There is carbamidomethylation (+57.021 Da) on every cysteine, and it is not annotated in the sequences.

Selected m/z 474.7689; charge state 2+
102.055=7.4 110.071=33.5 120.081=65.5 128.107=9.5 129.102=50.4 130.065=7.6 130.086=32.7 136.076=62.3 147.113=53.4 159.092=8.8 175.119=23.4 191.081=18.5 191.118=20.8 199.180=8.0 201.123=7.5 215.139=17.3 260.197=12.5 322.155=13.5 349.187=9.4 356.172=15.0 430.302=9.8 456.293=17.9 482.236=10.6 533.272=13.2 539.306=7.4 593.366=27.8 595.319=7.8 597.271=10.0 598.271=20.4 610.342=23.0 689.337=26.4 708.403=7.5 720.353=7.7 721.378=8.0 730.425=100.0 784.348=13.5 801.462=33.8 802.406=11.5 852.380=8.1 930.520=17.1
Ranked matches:
1) FAHYLGIK, 99%
Modified residues: none
Elemental formula: C47H69N11O10
Error: +0.4 ppm
Observed mass: 947.523 Da
Order not shown by the fragments: L5-G6
Marked peaks:
y(6) 730.425
F immonium 120.081
Y immonium 136.076
y(1) 147.113
y(1)-H2O 129.102
y(7) 801.462
H immonium 110.071
y(1)-NH3 130.086
y(5) 593.366
b(6) 689.337
a(2) 191.118
b(3) 356.172
y(2) 260.197
y(4) 430.302

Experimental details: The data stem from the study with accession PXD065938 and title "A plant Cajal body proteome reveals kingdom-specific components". Sample: Nicotiana benthamiana. Sample conditions: material: leaf nuclear fractions and isolated Cajal bodies; extract: fluorescence-activated sorted nuclei and particles, crosslink reversed; method: label-free, Orbitrap Exploris 480, top20 HCD; pooled peak list. Proteins were digested with trypsin. Fragment peaks have been charge-reduced to 1+ wherever their charge could be determined.